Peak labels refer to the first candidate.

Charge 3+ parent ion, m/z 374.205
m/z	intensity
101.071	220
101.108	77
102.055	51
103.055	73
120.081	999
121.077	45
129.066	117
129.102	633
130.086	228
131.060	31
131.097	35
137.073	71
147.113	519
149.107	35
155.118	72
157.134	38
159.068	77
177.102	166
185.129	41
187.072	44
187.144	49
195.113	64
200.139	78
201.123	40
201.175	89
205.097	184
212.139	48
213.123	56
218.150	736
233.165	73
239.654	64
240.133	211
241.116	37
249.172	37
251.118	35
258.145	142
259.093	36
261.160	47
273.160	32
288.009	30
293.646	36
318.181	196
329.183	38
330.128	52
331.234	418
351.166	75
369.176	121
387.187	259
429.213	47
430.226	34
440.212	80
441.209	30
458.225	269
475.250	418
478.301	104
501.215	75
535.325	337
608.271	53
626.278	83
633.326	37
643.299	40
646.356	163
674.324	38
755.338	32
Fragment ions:
* 147.113 = y1
* 218.150 = y2
* 331.234 = y3
* 478.301 = y4
* 239.654 = y4(2+)
* 535.325 = y5
* 258.145 = b2
* 387.187 = b3
* 458.225 = b4
* 293.646 = b5(2+)
* 643.299 = b6
* 129.102 = y1-18
* 130.086 = y1-17
* 200.139 = y2-18
* 201.123 = y2-17
* 646.356 = y6-17
* 240.133 = b2-18
* 241.116 = b2-17
* 369.176 = b3-18
* 440.212 = b4-18
* 626.278 = b6-17
* 101.108 = a1
* 430.226 = a4
* 157.134 = int. LA-28
* 177.102 = int. GF-28
* 185.129 = int. LA
* 205.097 = int. GF
* 233.165 = int. FL-28
* 259.093 = int. EE
* 261.160 = int. FL
* 318.181 = int. GFL
* 330.128 = int. EEA
* 101.071 = imm Q
* 102.055 = imm E
* 120.081 = imm F
Sequence: KEEAQGFLAK
Confidence in the match: firm
Modifications: none
Formula: C50H81N13O16
Monoisotopic mass: 1119.5924 Da
Explained intensity: 78%
Species: Physcomitrium patens
Precursor neutral mass: 1119.593 Da
Residues whose order the peaks leave open: K1-E2

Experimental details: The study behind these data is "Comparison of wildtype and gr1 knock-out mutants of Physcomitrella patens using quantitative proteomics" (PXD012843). Organism(s): Physcomitrium patens. Experimental condition: material: protonema; treatment: low light; mixed genotypes: wild type background (plastid roGFP2 sensor line) and gr1 knockout. The digesting enzyme was trypsin. Instrument used: Q Exactive. Fragmentation used: HCD.